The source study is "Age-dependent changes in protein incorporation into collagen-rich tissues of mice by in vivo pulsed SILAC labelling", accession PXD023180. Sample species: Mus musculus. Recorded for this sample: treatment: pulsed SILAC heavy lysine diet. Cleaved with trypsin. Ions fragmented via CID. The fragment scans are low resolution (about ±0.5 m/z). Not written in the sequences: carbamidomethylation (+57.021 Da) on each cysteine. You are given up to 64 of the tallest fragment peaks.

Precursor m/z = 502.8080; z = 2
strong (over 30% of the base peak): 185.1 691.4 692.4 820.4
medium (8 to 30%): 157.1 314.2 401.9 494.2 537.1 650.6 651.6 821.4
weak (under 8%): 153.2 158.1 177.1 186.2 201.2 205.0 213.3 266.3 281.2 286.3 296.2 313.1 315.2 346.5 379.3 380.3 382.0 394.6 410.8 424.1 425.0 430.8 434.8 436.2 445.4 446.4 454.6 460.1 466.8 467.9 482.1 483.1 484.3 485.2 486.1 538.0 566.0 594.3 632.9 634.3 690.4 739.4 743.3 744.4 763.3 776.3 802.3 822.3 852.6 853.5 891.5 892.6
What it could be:
1. LAEPSQLLK[Label:13C(6)] (confidence 99%)
Formula: C39[13C]6H79N11O14; Precursor error: +0.5 ppm; From protein: Junction plakoglobin (Jup, Q02257); Protein positions: 116-124; Species: Mus musculus; Neutral mass: 1003.601 Da
Fragment assignments:
691.4 → y6
820.4 → y7
692.4 → y6 13C
185.1 → b2
314.2 → b3
821.4 → y7 13C
157.1 → a2
401.9 → y7-H2O++
891.5 → y8
852.6 → b8
379.3 → y3
266.3 → y2
153.2 → y1
410.8 → y7++
286.3 → a3
594.3 → y5
346.5 → y6++
853.5 → b8 13C
892.6 → y8 13C
380.3 → y3 13C